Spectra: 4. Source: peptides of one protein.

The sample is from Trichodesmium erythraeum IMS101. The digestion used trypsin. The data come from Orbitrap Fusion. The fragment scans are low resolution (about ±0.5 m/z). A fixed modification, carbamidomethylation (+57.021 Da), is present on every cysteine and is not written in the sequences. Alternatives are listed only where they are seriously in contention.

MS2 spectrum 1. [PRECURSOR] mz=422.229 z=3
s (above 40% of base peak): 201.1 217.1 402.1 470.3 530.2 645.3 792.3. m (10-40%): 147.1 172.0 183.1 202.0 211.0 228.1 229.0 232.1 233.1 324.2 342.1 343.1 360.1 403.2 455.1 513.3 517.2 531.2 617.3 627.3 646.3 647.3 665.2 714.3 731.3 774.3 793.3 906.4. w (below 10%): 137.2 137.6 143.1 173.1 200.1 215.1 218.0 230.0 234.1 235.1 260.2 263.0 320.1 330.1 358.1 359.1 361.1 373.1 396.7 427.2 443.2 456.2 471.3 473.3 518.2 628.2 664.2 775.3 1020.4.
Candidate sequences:
- MLDLFDGIGRK | 99%
Assigned peaks: 147.1 y1, 530.2 y5, 645.3 y6, 792.3 y7, 1020.4 y9, 513.3 y5-NH3, 627.3 y6-H2O, 217.1 a2, 342.1 b3-H2O or y3-H2O, 360.1 b3 or y3, 455.1 b4-H2O or y4-H2O, 774.3 y7-H2O or b7-H2O, 531.2 y5 13C, 646.3 y6 13C, 793.3 y7 13C

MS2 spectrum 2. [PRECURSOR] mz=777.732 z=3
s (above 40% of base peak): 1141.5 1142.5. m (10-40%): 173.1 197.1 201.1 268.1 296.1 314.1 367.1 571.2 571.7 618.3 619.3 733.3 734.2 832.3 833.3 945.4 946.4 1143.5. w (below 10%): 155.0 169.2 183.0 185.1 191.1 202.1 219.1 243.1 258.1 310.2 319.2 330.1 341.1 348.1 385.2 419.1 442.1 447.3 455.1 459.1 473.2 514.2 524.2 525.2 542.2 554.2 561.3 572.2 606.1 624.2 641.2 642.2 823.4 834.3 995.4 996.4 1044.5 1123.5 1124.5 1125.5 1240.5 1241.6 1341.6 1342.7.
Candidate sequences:
- EAIAFSNQETVPVIVDGNKGDK | 99%
Assigned peaks: 319.2 y3, 447.3 y4, 561.3 y5, 618.3 y6, 832.3 y8, 945.4 y9, 473.2 y9 2+, 1044.5 y10, 1141.5 y11, 571.2 y11 2+, 1240.5 y12, 1341.6 y13, 201.1 b2, 314.1 b3, 385.2 b4, 1124.5 y11-NH3, 183.0 b2-H2O, 296.1 b3-H2O, 514.2 b5-H2O, 173.1 a2, 367.1 b4-H2O or y7 2+, 733.3 y7 or b7, 833.3 y8 13C, 946.4 y9 13C, 1125.5 y11-NH3 13C, 1142.5 y11 13C, 1241.6 y12 13C

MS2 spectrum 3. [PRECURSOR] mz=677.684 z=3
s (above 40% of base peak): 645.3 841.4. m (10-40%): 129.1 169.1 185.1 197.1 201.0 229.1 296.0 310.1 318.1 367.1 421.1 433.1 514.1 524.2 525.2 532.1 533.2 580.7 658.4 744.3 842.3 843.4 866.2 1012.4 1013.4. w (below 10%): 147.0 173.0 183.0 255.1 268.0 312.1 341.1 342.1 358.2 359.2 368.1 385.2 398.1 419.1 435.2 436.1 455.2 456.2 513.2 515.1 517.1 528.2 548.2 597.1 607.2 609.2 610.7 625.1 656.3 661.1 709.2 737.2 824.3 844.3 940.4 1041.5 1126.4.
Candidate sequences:
- EAIAFSNQETVPVIVDGNK | 99%
Assigned peaks: 147.0 y1, 318.1 y3, 433.1 y4, 645.3 y6, 744.3 y7, 841.4 y8, 421.1 y8 2+, 940.4 y9, 1041.5 y10, 201.0 b2, 385.2 b4, 310.1 b6 2+, 183.0 b2-H2O, 296.0 b3-H2O, 173.0 a2, 367.1 b4-H2O or b7 2+, 514.1 b5-H2O or y5-H2O, 532.1 y5 or b5, 824.3 y8-NH3 or y15 2+, 842.3 y8 13C

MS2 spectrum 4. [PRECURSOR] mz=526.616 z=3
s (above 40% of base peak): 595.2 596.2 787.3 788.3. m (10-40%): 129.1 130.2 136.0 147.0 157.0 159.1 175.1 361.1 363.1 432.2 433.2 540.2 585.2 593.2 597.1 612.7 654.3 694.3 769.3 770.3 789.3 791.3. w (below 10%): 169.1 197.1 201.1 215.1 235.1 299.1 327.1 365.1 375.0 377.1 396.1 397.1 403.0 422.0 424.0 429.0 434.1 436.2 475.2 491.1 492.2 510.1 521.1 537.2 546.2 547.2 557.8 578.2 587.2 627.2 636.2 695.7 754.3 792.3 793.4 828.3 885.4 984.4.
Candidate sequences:
- KLLETSDPVYAWR | 99%
Assigned peaks: 175.1 y1, 361.1 y2, 432.2 y3, 595.2 y4, 694.3 y5, 791.3 y6, 396.1 y6 2+, 612.7 y10 2+, 585.2 b5, 787.3 b7, 492.2 b9 2+, 157.0 y1-H2O, 578.2 y4-NH3, 654.3 b6-H2O, 769.3 b7-H2O, 136.0 imm(Y), 159.1 imm(W), 433.2 y3 13C

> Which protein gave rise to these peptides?
Glutathione S-transferase-like (Tery_4017, Q10XI9).

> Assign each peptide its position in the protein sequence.
EAIAFSNQETVPVIVDGNK (46-64), EAIAFSNQETVPVIVDGNKGDK (46-67), KLLETSDPVYAWR (202-214), MLDLFDGIGRK (217-227).

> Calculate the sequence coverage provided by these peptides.
Sequence coverage: 46/232 residues, 20%.